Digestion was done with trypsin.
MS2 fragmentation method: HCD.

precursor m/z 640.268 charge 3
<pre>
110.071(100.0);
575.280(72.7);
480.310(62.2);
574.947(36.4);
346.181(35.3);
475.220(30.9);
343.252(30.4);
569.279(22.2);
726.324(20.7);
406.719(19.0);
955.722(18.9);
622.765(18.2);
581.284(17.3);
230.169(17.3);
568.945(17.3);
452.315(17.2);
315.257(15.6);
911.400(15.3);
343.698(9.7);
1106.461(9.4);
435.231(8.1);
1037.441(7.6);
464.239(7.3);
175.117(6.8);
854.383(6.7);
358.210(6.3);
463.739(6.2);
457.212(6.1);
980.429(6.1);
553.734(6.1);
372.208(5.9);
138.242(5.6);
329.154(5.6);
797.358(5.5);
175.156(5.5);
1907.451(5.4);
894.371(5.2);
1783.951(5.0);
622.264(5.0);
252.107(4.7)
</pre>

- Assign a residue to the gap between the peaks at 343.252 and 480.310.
  The difference is 137.058, which corresponds to histidine (H), residue mass 137.059.

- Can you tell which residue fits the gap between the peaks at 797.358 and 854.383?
  Gap 57.025: glycine (G), residue mass 57.021.

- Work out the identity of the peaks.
  110.071 → H immonium
175.117 → y1
230.169 → intact tag
252.107 → internal GGH
315.257 → a1
329.154 → y4-NH3
343.252 → b1
343.698 → b4-H3PO4++
346.181 → y4
372.208 → b5-H3PO4++
452.315 → a2
457.212 → y5-H2O
475.220 → y5
480.310 → b2
726.324 → y8
797.358 → y9
854.383 → y10
894.371 → y11-NH3
911.400 → y11
980.429 → y12-H3PO4
1037.441 → y13-H3PO4

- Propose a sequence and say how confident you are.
  #1 (tmt)-LHHS(ph)GS(ph)GGAGGHEGGGR, probability 0.99

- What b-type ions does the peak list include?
  b1 and b2.

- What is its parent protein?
  Uncharacterized protein (CHLRE_04g216000v5, A0A2K3DTQ6), residues 405 to 421.

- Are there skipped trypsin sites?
  None present.